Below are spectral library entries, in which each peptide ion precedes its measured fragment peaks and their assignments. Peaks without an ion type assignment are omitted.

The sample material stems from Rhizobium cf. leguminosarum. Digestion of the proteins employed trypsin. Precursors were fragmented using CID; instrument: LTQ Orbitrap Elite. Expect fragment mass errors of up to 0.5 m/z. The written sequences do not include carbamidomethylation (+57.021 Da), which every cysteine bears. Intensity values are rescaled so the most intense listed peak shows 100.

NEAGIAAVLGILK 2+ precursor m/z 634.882
243.86 → 22 <b2>
314.98 → 21 <b3>
372.01 → 19 <b4>
373.14 → 14 <y3>
430.17 → 57 <y4>
431.18 → 10 <y4 M+1>
457.05 → 16 <a5>
468.10 → 10 <b5-NH3>
485.05 → 31 <b5>
539.11 → 13 <b6-NH3>
543.22 → 20 <y5>
556.10 → 13 <b6>
599.20 → 13 <a7>
610.19 → 17 <b7-NH3>
625.76 → 16 <p-H2O++>
642.35 → 17 <y6>
713.38 → 44 <y7>
714.39 → 15 <y7 M+1>
726.28 → 15 <b8>
784.45 → 100 <y8>
785.47 → 30 <y8 M+1>
822.34 → 15 <b9-NH3>
839.38 → 31 <b9>
840.45 → 15 <b9 M+1>
896.39 → 12 <b10>
897.52 → 24 <y9>
954.61 → 54 <y10>
955.55 → 29 <y10 M+1>
1009.56 → 14 <b11>
1025.63 → 47 <y11>
1026.61 → 30 <y11 M+1>
Reliability: 0.99

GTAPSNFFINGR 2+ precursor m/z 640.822
346.02 → 6 <y3>
459.11 → 10 <y4>
526.23 → 100 <y9++>
561.68 → 26 <y10++>
606.26 → 14 <y5>
607.17 → 3 <y5 M+1>
631.78 → 16 <p-H2O++>
658.11 → 5 <b7-NH3>
753.37 → 6 <y6>
1051.38 → 11 <y9>
1052.39 → 5 <y9 M+1>
Reliability: 0.99

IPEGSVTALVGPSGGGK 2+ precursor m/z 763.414
502.16 → 19 <y6>
559.18 → 100 <y7>
560.11 → 11 <y7 M+1>
565.18 → 9 <b6-H2O>
583.19 → 10 <b6>
658.20 → 38 <y8>
659.19 → 9 <y8 M+1>
697.81 → 7 <y16-H2O++>
706.84 → 90 <y16++>
737.28 → 13 <b8-H2O>
754.17 → 13 <p-H2O++>
771.35 → 22 <y9>
772.35 → 9 <y9 M+1>
842.38 → 25 <y10>
843.25 → 8 <y10 M+1>
868.42 → 9 <b9>
943.45 → 49 <y11>
944.38 → 26 <y11 M+1>
949.39 → 8 <b10-H2O>
967.45 → 24 <b10>
968.47 → 9 <b10 M+1>
1042.55 → 13 <y12>
1043.53 → 7 <y12 M+1>
1129.54 → 13 <y13>
1186.56 → 25 <y14>
1187.63 → 9 <y14 M+1>
1315.65 → 19 <y15>
1316.64 → 10 <y15 M+1>
Reliability: 0.99

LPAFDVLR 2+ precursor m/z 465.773
182.91 → 6 <a2>
210.91 → 7 <b2>
282.00 → 2 <b3>
387.09 → 4 <y3>
409.02 → 100 <y7++>
429.09 → 2 <b4>
456.65 → 2 <p-H2O++>
502.09 → 8 <y4>
503.11 → 1 <y4 M+1>
544.09 → 2 <b5>
649.19 → 12 <y5>
650.12 → 2 <y5 M+1>
720.20 → 21 <y6>
721.28 → 8 <y6 M+1>
756.28 → 1 <b7>
817.33 → 8 <y7>
818.23 → 2 <y7 M+1>
Reliability: 0.99